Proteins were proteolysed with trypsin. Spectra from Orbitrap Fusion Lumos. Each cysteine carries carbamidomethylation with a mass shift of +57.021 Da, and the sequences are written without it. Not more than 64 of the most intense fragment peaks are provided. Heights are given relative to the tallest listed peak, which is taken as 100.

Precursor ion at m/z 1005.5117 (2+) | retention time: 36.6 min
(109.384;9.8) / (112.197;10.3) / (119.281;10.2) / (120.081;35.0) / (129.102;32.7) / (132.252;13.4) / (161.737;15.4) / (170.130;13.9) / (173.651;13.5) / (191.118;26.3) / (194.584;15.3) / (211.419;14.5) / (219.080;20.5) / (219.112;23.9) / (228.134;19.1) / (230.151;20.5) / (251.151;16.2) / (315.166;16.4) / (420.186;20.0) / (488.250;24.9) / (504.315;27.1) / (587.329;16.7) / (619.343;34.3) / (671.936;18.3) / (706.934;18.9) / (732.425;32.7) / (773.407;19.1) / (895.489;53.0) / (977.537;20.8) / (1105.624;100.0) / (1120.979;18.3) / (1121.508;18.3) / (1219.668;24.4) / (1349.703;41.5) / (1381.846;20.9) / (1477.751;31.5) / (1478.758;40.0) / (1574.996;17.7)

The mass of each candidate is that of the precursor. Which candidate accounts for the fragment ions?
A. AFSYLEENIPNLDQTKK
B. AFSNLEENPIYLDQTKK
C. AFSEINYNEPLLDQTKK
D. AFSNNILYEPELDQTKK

B
Tally of matched b and y ions: 4 for A, 9 for B, 4 for C and 5 for D.

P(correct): 99%
Fragment assignments: 504.315 = y4, 619.343 = y5, 732.425 = y6, 895.489 = y7, 1105.624 = y9, 1219.668 = y10, 1477.751 = y12, 219.112 = b2, 420.186 = b4, 129.102 = y1-18, 191.118 = a2, 228.134 = int. NL, 230.151 = int. TK, 315.166 = int. SNL, 488.250 = int. NPIY, 120.081 = immonium F, 1478.758 = y12 13C